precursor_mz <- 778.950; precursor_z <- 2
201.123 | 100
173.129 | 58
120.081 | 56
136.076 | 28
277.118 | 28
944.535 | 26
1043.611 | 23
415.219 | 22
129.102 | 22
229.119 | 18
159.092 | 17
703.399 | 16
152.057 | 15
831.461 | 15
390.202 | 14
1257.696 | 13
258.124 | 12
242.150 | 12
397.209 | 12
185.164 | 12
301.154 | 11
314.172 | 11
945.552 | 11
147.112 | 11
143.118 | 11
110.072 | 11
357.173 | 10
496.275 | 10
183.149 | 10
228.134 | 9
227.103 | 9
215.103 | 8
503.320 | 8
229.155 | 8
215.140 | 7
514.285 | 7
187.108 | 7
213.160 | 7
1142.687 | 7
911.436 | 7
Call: SLVDVVLQAEATALK
Estimated probability: 99%
Modifications: none; Formula: C69H121N17O23; Calculated monoisotopic mass: 1555.8821 Da; Protein's organism: Mus musculus; Specificity: one end was not made by the enzyme; Stretches of unproven order: S1-L2, A9-E10, A11-L14
What each peak is: 129.102 = y1-H2O, 147.112 = y1, 173.129 = a2, 185.164 = int. LV-CO, 187.108 = int. VD-CO, 201.123 = b2, 213.160 = int. LV, 215.103 = int. VD, 242.150 = int. LQ, 314.172 = int. VDV, 397.209 = b4-H2O, 415.219 = b4, 496.275 = b5-H2O, 503.320 = y5, 514.285 = b5, 703.399 = y7, 831.461 = y8, 944.535 = y9, 1043.611 = y10, 1142.687 = y11, 1257.696 = y12

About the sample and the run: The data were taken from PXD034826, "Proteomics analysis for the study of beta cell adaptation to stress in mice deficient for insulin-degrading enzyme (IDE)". The sample is from Mus musculus. Sample conditions: strain: NOD; material: pancreatic islets. Peptides were generated by digestion with trypsin. Acquisition was done on timsTOF. The software merged each recognised isotope cluster into one peak at charge 1.